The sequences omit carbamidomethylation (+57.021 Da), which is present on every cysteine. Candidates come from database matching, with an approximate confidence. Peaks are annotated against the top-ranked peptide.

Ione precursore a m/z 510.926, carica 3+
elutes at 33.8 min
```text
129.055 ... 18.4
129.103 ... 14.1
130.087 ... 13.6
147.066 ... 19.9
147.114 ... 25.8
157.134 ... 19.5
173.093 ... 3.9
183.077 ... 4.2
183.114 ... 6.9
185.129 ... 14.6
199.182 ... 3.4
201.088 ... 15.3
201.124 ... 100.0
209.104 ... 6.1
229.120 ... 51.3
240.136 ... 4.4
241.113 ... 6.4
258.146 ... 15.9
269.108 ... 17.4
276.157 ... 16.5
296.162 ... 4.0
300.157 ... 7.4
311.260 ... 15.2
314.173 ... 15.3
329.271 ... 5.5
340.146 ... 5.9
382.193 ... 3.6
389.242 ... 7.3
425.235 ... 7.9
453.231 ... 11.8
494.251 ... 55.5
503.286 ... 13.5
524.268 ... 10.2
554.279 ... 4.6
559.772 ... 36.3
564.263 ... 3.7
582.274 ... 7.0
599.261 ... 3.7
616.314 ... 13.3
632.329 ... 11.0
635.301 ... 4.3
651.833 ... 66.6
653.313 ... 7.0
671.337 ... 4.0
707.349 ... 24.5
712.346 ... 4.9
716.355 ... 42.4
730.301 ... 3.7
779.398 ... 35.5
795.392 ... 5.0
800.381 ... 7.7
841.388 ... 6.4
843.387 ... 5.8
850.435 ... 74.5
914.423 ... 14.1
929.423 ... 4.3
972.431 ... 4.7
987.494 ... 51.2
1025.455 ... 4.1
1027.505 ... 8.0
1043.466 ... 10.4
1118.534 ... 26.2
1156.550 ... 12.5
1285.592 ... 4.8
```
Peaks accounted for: 147.11 = y1 | 276.16 = y2 | 389.24 = y3 | 503.29 = y4 | 632.33 = y5 | 779.40 = y6 | 850.44 = y7 | 987.49 = y8 | 494.25 = y8 2+ | 1118.53 = y9 | 559.77 = y9 2+ | 616.31 = y10 2+ | 651.83 = y11 2+ | 716.36 = y12 2+ | 229.12 = b2 | 300.16 = b3 | 129.10 = y1-H2O | 130.09 = y1-NH3 | 258.15 = y2-H2O | 707.35 = y12-H2O 2+ | 201.12 = a2 | 157.13 = internal-AI-CO | 173.09 = internal-EA-CO | 183.08 = internal-EA-H2O | 185.13 = internal-AI | 201.09 = internal-EA | 209.10 = internal-HA | 241.11 = internal-MH-CO | 269.11 = internal-MH | 296.16 = internal-EAI-H2O | 314.17 = internal-EAI | 340.15 = internal-MHA | 382.19 = internal-IMH | 453.23 = internal-AIMH
Top hit: VEAIMHAFENLEK
Conf.: confident
Other contenders: -
Modifications: none | Theoretical neutral mass: 1529.7548 Da | Explained intensity: 79% | Taxon: Homo sapiens | Neutral mass: 1529.756 Da

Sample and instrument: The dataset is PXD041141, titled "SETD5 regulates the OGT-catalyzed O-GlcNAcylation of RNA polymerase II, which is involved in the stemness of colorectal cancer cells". Species: Homo sapiens. Cleavage enzyme: trypsin. Acquisition details: instrument Orbitrap Fusion Lumos, fragmentation HCD.